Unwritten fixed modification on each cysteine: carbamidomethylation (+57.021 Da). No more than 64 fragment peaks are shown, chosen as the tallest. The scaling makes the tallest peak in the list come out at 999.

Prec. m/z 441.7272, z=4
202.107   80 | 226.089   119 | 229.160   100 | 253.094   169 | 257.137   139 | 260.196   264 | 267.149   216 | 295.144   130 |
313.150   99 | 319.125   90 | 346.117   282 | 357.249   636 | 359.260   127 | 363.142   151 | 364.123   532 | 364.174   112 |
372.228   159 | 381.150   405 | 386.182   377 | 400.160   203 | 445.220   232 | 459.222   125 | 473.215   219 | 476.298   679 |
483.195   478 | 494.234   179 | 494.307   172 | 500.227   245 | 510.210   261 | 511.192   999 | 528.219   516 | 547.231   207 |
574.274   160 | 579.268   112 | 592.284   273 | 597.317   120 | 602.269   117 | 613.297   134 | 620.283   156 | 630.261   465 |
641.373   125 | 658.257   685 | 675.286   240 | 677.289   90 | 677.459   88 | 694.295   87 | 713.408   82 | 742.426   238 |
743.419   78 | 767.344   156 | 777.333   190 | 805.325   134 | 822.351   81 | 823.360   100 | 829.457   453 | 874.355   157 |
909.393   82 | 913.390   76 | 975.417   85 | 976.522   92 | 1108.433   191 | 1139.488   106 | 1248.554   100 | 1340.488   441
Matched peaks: 476.298 (y4-H2O), 357.249 (y3), 829.457 (y7), 260.196 (y2), 742.426 (y6), 494.234 (b4), 494.307 (y4), 641.373 (y5), 459.222 (b7-H2O++), 976.522 (y8)
Peptide: IQDHFFFSTFHPLK, 99%
Mods: none | Formula: C87H118N20O20 | Theoretical neutral mass: 1762.8831 Da | Matched intensity: 21% | Cleavages seen: 8 of 13 | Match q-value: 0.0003 | Protein match: tRNA (guanosine(18)-2'-O)-methyltransferase TARBP1 (Tarbp1, E9Q368) | Protein's organism: Mus musculus | Observed mass: 1762.880 Da | Order not fixed by the main ion series: I1-H4, L13-K14

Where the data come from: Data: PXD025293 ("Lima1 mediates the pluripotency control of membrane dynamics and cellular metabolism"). Taxonomy: Mus musculus. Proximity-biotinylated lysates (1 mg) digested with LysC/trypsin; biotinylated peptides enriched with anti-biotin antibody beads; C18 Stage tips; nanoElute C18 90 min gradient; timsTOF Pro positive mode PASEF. Recorded for this sample: treatment: proximity-dependent biotinylation of Lima1 interactors; extract: anti-biotin antibody enrichment of biotinylated peptides. Protease used: trypsin. For these measurements the instrument was timsTOF Pro. Note that fragments of known charge are reported as if singly charged.